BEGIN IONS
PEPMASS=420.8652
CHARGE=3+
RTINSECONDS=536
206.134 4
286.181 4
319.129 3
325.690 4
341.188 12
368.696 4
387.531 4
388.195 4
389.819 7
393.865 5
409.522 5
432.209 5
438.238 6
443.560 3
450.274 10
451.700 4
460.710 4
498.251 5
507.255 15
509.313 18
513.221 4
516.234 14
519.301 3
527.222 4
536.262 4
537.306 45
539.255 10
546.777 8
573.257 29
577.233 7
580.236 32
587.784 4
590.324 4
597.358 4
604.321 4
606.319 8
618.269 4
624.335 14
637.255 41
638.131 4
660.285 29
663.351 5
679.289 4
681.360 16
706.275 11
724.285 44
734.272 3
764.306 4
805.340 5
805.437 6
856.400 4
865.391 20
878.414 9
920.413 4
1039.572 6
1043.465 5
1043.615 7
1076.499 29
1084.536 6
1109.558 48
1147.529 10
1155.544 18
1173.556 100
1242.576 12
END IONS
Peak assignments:
y(4)	580.236
y(5) +G	637.255
y(5)²⁺	319.129
y(6) +S	724.285
y(8) +PV	920.413
y(8)²⁺	460.710
y(9) +R	1076.499
y(10) +P	1173.556
b(3) +SPR	341.188
b(4) +P	438.238
b(5) +V	537.306
b(6) +S	624.335
b(7) +G	681.360
y(4)-CH4SO	516.234
y(5)-CH4SO	573.257
y(6)-CH4SO	660.285
y(6)-H2O	706.275
y(7)-H2O	805.340
y(8)-CH4SO	856.400
y(8)-H2O²⁺	451.700
y(10)-CH4SO	1109.558
y(10)-H2O	1155.544
b(5)-H2O	519.301
b(6)-H2O	606.319
b(7)-H2O	663.351
a(5)	509.313
internal PRPV	450.274
Matches:
#1 SPRPVSGM[+15.9949]ERE, secure
Formula: C50H85N17O19S
Matched intensity: 72%
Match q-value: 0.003
Organism: Rattus norvegicus
Residues the ladder does not order: M8-E11

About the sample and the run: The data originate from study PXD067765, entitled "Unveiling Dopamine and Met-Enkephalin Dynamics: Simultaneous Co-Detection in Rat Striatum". In terms of species, the sample is from Rattus norvegicus. Fast-scan cyclic voltammetry at carbon microelectrodes was used to co-detect dopamine and met-enkephalin release in rat striatal slices under electrical stimulation of varying parameters. Peptides released from slices were captured on C18 microbeads and analysed by mass spectrometry to validate the enkephalin signals. Prep note: protease digestion skipped. The peptides were measured on timsTOF Pro 2.